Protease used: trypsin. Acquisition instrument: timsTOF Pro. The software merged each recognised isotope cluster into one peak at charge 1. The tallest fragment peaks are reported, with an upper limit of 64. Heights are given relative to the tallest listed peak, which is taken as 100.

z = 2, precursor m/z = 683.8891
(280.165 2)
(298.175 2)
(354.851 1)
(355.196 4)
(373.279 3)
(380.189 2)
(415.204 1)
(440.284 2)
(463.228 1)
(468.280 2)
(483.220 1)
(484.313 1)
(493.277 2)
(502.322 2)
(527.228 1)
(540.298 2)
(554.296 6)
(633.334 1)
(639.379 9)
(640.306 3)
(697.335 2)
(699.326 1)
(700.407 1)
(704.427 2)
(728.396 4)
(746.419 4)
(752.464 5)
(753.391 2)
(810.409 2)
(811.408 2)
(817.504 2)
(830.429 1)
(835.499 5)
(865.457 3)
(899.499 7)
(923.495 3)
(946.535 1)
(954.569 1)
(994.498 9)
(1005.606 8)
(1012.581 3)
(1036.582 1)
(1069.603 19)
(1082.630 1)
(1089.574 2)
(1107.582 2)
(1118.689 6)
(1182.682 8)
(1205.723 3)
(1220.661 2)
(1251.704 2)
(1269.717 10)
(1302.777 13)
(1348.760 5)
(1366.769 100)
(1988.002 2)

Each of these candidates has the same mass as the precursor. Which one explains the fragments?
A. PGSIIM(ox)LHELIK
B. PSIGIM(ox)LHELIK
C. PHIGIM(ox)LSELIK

B, PSIGIM(ox)LHELIK. b and y ions matched to peaks: 15 for A, 18 for B and 8 for C.

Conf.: confident
What each peak is:
- 280.17: b(3)-H2O+
- 298.18: b(3)+
- 355.20: b(4)+
- 373.28: y(3)+
- 380.19: LHE internal
- 440.28: a(5)+
- 468.28: b(5)+
- 484.31: y(4)-H2O+
- 493.28: LHEL internal
- 502.32: y(4)+
- 527.23: M(ox)LHE internal
- 554.30: b(10)++
- 639.38: y(5)+
- 700.41: a(7)+
- 728.40: b(7)+
- 752.46: y(6)+
- 835.50: y(7)-CH4SO+
- 865.46: b(8)+
- 899.50: y(7)+
- 994.50: b(9)+
- 1005.61: y(9)-CH4SO+
- 1012.58: y(8)+
- 1069.60: y(9)+
- 1089.57: b(10)-H2O+
- 1107.58: b(10)+
- 1118.69: y(10)-CH4SO+
- 1182.68: y(10)+
- 1205.72: y(11)-CH4SO+
- 1220.66: b(11)+
- 1251.70: y(11)-H2O+
- 1269.72: y(11)+
- 1366.77: p+